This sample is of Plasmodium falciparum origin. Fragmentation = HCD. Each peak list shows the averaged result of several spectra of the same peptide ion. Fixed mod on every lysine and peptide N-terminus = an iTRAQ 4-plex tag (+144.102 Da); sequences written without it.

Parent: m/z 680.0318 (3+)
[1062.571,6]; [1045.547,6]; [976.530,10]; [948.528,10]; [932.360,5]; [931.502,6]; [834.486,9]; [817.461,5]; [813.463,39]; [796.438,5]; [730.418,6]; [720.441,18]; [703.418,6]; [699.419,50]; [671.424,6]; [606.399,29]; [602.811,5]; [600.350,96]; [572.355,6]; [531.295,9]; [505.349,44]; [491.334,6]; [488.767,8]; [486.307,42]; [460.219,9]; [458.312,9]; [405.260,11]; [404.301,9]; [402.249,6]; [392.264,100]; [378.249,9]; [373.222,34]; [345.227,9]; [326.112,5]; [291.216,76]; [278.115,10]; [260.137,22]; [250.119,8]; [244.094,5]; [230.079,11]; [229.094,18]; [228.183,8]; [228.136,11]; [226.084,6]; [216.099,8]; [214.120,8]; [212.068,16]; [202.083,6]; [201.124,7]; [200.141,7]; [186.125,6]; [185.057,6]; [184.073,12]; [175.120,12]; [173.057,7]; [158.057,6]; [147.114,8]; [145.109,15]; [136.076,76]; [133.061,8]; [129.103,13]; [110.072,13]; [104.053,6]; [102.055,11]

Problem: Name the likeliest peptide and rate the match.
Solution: {"DILNVNYNNNNTITK": "99%"}

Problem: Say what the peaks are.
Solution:
m/z 136.076: imm(Y)
m/z 145.109: cleaved tag
m/z 186.125: internal-NV-CO
m/z 200.141: internal-LN-CO
m/z 214.120: internal-NV
m/z 216.099: internal-NT
m/z 228.136: internal-LN
m/z 229.094: internal-NN
m/z 250.119: internal-NY-CO
m/z 260.137: b1
m/z 278.115: internal-NY
m/z 291.216: y1
m/z 345.227: a2
m/z 373.222: b2
m/z 392.264: y2
m/z 458.312: a3
m/z 486.307: b3
m/z 505.349: y3
m/z 572.355: a4
m/z 600.350: b4
m/z 606.399: y4
m/z 671.424: a5
m/z 699.419: b5
m/z 703.418: y5-NH3
m/z 720.441: y5
m/z 796.438: b6-NH3
m/z 813.463: b6
m/z 817.461: y6-NH3
m/z 834.486: y6
m/z 931.502: y7-NH3
m/z 948.528: y7
m/z 976.530: b7
m/z 1045.547: y8-NH3
m/z 1062.571: y8

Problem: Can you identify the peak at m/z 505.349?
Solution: Peak m/z 505.349 -> y3: the last 3 residues (ITK), charge 1+.

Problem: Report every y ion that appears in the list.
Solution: y1, y2, y3, y4, y5, y6, y7 and y8.

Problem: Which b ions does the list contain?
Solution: b1, b2, b3, b4, b5, b6 and b7.